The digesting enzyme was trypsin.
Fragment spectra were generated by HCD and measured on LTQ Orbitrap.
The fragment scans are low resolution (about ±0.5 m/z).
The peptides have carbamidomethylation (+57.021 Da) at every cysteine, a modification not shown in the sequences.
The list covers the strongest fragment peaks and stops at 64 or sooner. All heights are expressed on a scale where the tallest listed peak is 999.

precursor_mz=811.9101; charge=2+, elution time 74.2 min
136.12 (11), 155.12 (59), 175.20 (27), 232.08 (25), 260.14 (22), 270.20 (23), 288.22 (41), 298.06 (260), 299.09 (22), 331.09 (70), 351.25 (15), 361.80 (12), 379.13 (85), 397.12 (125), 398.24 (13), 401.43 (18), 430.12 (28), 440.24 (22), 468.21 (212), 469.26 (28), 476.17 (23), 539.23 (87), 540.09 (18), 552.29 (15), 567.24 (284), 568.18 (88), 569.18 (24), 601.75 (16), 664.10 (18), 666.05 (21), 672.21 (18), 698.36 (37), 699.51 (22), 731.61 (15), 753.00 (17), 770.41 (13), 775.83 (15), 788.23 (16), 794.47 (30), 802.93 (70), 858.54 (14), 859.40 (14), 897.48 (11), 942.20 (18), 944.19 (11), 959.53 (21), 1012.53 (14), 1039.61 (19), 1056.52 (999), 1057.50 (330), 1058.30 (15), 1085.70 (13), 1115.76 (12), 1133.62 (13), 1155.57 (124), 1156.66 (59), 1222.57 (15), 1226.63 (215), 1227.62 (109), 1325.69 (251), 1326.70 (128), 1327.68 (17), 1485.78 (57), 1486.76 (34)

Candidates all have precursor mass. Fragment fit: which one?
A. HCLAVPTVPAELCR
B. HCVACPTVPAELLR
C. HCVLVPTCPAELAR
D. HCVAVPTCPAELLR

Select D (HCVAVPTCPAELLR). Matched ions (b and y): 4 for A, 13 for B, 7 for C and 19 for D.

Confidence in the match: high
Matched peaks: 175.20 -> y1 +R | 288.22 -> y2 +L | 698.36 -> y6 | 959.53 -> y8 +TC | 1056.52 -> y9 +P | 1155.57 -> y10 +V | 1226.63 -> y11 +A | 1325.69 -> y12 +V | 1485.78 -> y13 +C | 298.06 -> b2 +HC | 397.12 -> b3 +V | 468.21 -> b4 +A | 567.24 -> b5 +V | 379.13 -> b3-H2O | 440.24 -> a4 | 539.23 -> a5 | 802.93 -> precursor-H2O++ | 398.24 -> b3 isotope | 469.26 -> b4 isotope | 568.18 -> b5 isotope | 1057.50 -> y9 isotope | 1156.66 -> y10 isotope | 1227.62 -> y11 isotope | 1326.70 -> y12 isotope | 1486.76 -> y13 isotope